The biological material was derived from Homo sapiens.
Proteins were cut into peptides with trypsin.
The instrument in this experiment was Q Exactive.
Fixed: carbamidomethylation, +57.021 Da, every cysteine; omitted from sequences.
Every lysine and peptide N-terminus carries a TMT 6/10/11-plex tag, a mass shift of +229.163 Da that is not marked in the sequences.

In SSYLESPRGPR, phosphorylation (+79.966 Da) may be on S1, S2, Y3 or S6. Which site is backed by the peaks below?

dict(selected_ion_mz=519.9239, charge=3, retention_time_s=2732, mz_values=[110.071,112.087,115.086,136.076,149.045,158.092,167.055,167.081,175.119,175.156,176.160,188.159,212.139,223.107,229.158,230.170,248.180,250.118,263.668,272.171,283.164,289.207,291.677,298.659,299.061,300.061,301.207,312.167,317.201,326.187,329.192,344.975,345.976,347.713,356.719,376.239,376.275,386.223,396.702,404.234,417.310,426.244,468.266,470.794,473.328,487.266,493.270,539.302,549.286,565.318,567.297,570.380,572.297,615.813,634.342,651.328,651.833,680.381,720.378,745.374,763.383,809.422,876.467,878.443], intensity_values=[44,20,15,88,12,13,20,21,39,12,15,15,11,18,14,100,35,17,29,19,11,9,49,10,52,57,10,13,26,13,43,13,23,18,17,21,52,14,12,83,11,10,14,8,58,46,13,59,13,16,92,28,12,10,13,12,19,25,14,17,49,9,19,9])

The location is S6: SSYLES(+79.97)PRGPR. Putting the modification on S6 matches b3+ at 567.297, b4+ at 680.381 and b5+ at 809.422; putting it on Y3 does not. ion(s): b2+ at 404.234, b3+ at 567.297 and b4+ at 680.381 | fits: S6 | does not fit: S2. On the basis of b1+ at 317.201, b2+ at 404.234 and b3+ at 567.297, the site that fits is S6, not S1.

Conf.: 99%
Matched peaks: 175.12 = y1+; 272.17 = y2+; 329.19 = y3+; 291.68 = y5++; 317.20 = b1+; 404.23 = b2+; 567.30 = b3+; 680.38 = b4+; 809.42 = b5+; 158.09 = y1-NH3+; 312.17 = y3-NH3+; 468.27 = y4-NH3+; 565.32 = y5-NH3+; 283.16 = y5-NH3++; 326.19 = y6-H3PO4++; 572.30 = y10-H3PO4++; 386.22 = b2-H2O+; 549.29 = b3-H2O+; 878.44 = b6-H3PO4+; 289.21 = a1+; 376.24 = a2+; 539.30 = a3+; 487.27 = prec-H3PO4+++; 112.09 = R-NH3 immonium; 136.08 = Y immonium; 230.17 = tag ion